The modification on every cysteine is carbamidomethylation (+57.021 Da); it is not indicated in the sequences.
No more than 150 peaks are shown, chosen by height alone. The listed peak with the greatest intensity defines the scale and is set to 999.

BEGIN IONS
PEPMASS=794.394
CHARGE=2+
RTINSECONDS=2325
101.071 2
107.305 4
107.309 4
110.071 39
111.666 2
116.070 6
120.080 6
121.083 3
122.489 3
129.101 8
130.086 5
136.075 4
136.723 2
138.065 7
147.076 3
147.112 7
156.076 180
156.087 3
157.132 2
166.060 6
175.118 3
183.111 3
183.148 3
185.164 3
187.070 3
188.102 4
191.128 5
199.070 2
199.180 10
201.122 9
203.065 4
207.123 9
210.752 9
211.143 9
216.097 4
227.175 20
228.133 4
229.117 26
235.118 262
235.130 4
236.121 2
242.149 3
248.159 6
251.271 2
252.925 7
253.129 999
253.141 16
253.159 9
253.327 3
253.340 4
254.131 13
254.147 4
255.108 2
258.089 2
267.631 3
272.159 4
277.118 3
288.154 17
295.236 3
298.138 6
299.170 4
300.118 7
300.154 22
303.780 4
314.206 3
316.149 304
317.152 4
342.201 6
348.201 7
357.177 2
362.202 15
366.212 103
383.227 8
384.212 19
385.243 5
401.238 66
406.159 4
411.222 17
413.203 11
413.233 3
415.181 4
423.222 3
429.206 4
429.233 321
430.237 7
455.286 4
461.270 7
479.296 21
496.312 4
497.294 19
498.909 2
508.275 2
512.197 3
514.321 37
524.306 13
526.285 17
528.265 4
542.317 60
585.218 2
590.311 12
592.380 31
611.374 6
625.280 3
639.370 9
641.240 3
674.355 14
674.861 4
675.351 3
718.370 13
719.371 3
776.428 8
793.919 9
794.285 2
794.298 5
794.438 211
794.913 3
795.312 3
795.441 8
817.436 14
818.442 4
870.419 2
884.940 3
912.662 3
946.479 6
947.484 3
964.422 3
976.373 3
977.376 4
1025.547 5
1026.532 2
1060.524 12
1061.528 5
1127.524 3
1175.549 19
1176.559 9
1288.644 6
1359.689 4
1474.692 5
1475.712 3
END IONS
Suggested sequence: IN[Deamidated]ALDNEVQEVNTK
ID confidence: probable
Chemical formula: C66H110N18O27
Theoretical neutral mass: 1586.7788 Da
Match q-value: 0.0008
Peak identities: imm Q 101.071, y1-H2O 129.101, y1-NH3 130.086, y1 147.112, a2 201.122, b2 229.117, y2 248.159, a3 272.159, b3 300.154, y3 362.202, y4 461.270, b5 528.265, y5 590.311, b6-NH3 625.280, y6 718.370, y6 isotope 719.371, y7 817.436, y7 isotope 818.442, b8 870.419, y8 946.479, y8 isotope 947.484, y9 1060.524, y9 isotope 1061.528, b10 1127.524, y10 1175.549, y10 isotope 1176.559, y11 1288.644, y13 1474.692

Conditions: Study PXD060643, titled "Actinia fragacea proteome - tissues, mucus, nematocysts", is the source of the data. This one is from Actinia fragacea. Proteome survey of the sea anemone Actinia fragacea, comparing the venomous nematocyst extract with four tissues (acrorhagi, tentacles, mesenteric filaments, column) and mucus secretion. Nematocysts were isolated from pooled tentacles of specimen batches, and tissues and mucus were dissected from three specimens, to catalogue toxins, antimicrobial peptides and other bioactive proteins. Sample details: extract: SDT buffer protein extract, trypsin digest. Protein digestion was performed with trypsin. The instrument was Q Exactive HF, and the fragmentation method was HCD.